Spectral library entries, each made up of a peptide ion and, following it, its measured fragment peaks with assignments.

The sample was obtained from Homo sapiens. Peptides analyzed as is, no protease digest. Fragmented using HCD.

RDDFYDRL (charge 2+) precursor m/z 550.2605
110.072 3
112.076 3
112.087 10 imm. R-NH3
115.086 5
120.081 7 imm. F
129.102 6
132.102 4 y1
136.076 21 imm. Y
175.118 19
183.125 4
212.102 6
213.088 3
227.115 4
229.156 5
255.109 8 b2-NH3
257.598 4
271.176 8 y2-NH3
272.136 7 b2
273.121 3
279.098 3
288.203 19 y2
290.147 3
298.152 3
315.178 6
328.115 4
370.135 9 b3-NH3
387.162 31 b3
401.986 3
403.232 3 y3
464.748 10
470.718 3
476.700 3
485.206 32
489.224 3
493.719 100
498.259 3
506.761 3
507.272 88
517.206 4 b4-NH3
520.737 6
527.789 4
534.230 19 b4
540.778 5
541.746 14 precursor-NH3++
566.300 3 y4
600.277 13
652.275 3
669.296 7 a5
670.308 3
680.272 3 b5-NH3
697.293 11 b5
713.363 11 y5
714.355 4
715.310 7
740.340 6
775.487 3
795.296 11 b6-NH3
812.322 24 b6
828.381 8 y6
829.349 6
830.333 8
927.380 6
943.416 8 y7
1040.469 3
Confidence in the match: near certain

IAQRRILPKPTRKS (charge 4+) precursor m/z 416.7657
110.072 14
115.087 13
120.081 18
129.102 71
129.112 7
136.076 7
141.235 6
174.206 7
179.636 7
185.643 8
226.155 24
251.162 8
264.961 7
275.194 14
275.288 6
275.792 6
278.879 7
282.972 12
289.322 7
294.677 20 y5++
294.841 13
296.881 7
313.196 29 b5++
325.785 7
342.847 12
344.861 13
355.741 27
356.860 28
364.888 12
369.249 18
369.742 34 b6++
374.868 38
388.858 15
390.246 7 y3
392.879 100
402.243 8
412.284 45
420.244 7
426.282 61 b7++
428.765 7
434.810 6
461.580 6
474.806 12 b8++
482.312 38
483.320 38
491.294 44 y4
511.582 7
538.855 35 b9++
563.951 6
570.337 8 y5-H2O
571.325 7 y5-NH3
588.346 88 y5
609.726 6
693.458 10
721.447 13 b6-NH3
753.101 8
834.525 8 b7-NH3
856.641 7
913.696 8
1057.434 11
1121.711 7
1404.170 7
1418.189 6
1514.590 8
Confidence in the match: near certain

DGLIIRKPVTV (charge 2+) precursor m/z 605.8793
112.075 5
118.086 8 y1
120.081 6
129.102 12
136.075 11
143.119 5
145.061 7 a2
169.134 10
173.056 13 b2
173.092 7
173.128 12
195.113 7
197.129 6
199.181 7
201.123 11 y2-H2O
219.134 24 y2
227.176 7
232.327 4
240.133 5
243.536 4
258.145 13 a3
286.139 55 b3
340.253 9
354.251 8
383.277 6 internal-IIR
397.292 5
398.284 8 internal-IRK
399.224 9 b4
417.211 4
450.221 4
481.322 7 internal-RKPV
482.818 16
495.339 7 internal-IRKP
508.526 5
511.375 10 internal-IIRK
520.274 9
554.794 8
562.807 100
566.416 11
594.407 21
596.313 7
596.805 16
597.306 16
608.040 5
609.255 4
668.411 9 b6
672.937 5
681.473 7
685.434 9
695.453 13
698.724 4
699.451 9 y6
702.779 5
707.495 24
727.410 4
792.284 4
796.504 27 b7
797.495 10
808.540 11
812.533 39 y7
826.541 7
925.620 41 y8
964.635 26 a9
992.619 11 b9
Confidence in the match: near certain

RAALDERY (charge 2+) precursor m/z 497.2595
102.055 20 imm. E
104.053 10
110.071 13
112.087 16 imm. R-NH3
115.087 14
129.102 34
136.076 31 imm. Y
140.082 5
141.103 9
146.064 8
147.077 8
155.118 7
157.109 5
163.236 5
169.098 8
175.119 12
182.082 11 y1
183.124 14
211.120 5 b2-NH3
230.153 5
234.191 4
240.134 11
244.129 35
251.115 9
257.199 4
271.331 4
275.209 8
299.181 7 b3
304.161 48
321.157 7 y2-NH3
329.184 5
338.183 17 y2
362.310 5
370.219 8
406.723 12 b7++
407.213 26
412.267 13 b4
415.728 100
438.284 8
455.310 21
467.225 59 y3
467.734 13
480.305 5
488.248 4
488.745 25 precursor-NH3++
507.280 12
510.269 25 b5-NH3
527.293 95 b5
545.356 5
575.752 5
586.614 5
624.373 5
628.344 9 a6
648.299 5
656.335 20 b6
673.363 11
674.347 9
723.406 11
751.405 8
766.374 14 y6
767.395 11
771.395 9
837.412 23 y7
930.680 5
Confidence in the match: near certain

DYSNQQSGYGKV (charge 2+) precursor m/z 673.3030
101.754 5
118.071 5
129.102 31
136.076 29 imm. Y
154.525 5
154.536 5
180.509 5
186.124 25
188.072 6
190.281 5
198.057 5
213.194 5
215.104 14
217.118 70
233.092 6
238.202 5
238.496 6
240.098 5
242.152 5
246.183 14 y2
251.103 100 a2
255.844 5
279.099 16 b2
297.428 5
300.194 5
303.205 16 y3
313.437 6
316.992 6
328.188 13
337.985 6
347.897 5
441.170 6
501.099 6
506.494 6
523.286 6 y5
551.389 5
581.095 6
598.383 5
610.318 12 y6
614.392 6
629.374 8
655.424 6
656.404 12
701.265 9
738.372 6 y7
747.828 6
844.638 5
869.628 6
929.129 6
1022.799 6
1031.051 6
1059.948 6
1067.517 12 y10
1084.401 6
1149.444 6
Confidence in the match: near certain

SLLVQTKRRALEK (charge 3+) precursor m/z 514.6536
101.071 2 imm. Q
110.071 2
128.107 3
129.102 5 y1-H2O
130.086 2 y1-NH3
147.113 2 y1
173.128 89 a2
173.139 1
185.165 8 internal-LV-CO
199.180 3 internal-LL-CO
201.123 19 b2
213.159 3 internal-LV
227.176 2 internal-LL
228.135 2 internal-VQ
240.929 4
258.146 2 y2-H2O
276.155 3 y2
314.207 2 b3
376.838 2
441.784 2 y7-H2O++
450.786 2 y7++
454.793 2
460.276 2 y4
463.307 2
471.855 3
472.849 2
483.778 2
492.788 2
501.302 5
541.829 2
542.322 3
542.845 2
547.827 1
548.321 2
550.830 19
556.831 7 y9-NH3++
565.344 13 y9++
584.367 3
586.355 2
597.359 1
597.854 2
598.370 5 y5-H2O
598.863 7
605.870 2 y10-H2O++
606.366 10 y10-NH3++
607.306 2
607.373 42
614.878 45 y10++
640.896 1
642.903 1
649.906 1
650.408 3
654.898 2
662.416 5 y11-H2O++
662.908 20 y11-NH3++
671.420 100 y11++
719.443 2 y12-NH3++
727.963 9 y12++
883.546 2 y7-NH3
936.569 2
966.555 2
984.598 7 y8-NH3
1095.629 2
1112.653 5 y9-NH3
Confidence in the match: near certain